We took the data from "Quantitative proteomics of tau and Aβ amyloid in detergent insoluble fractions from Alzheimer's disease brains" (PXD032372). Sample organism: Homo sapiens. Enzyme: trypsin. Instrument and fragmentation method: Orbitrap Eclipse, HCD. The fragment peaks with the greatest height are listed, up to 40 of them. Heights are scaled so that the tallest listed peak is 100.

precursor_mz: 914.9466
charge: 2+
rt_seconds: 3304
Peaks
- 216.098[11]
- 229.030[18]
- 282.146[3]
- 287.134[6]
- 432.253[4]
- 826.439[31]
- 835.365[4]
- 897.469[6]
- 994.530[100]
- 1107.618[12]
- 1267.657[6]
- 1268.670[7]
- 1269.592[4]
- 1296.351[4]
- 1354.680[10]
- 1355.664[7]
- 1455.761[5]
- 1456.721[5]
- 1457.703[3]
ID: SQASTSC(cam)LPAPPAESVAR 99%
Modifications: carbamidomethylation on C7
Error: +0.1 ppm
Intensity explained: 80%
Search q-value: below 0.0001
Protein match: Amyloid beta precursor protein binding family B member 1 (APBB1, O00213)
Position in protein: 666-683
Precursor neutral mass: 1827.879 Da
Explained peaks: 216.098 -> b_2, 287.134 -> b_3, 432.253 -> y_4, 826.439 -> y_8, 835.365 -> b_8, 897.469 -> y_9, 994.530 -> y_10, 1107.618 -> y_11, 1267.657 -> y_12, 1268.670 -> y_12 M+1, 1354.680 -> y_13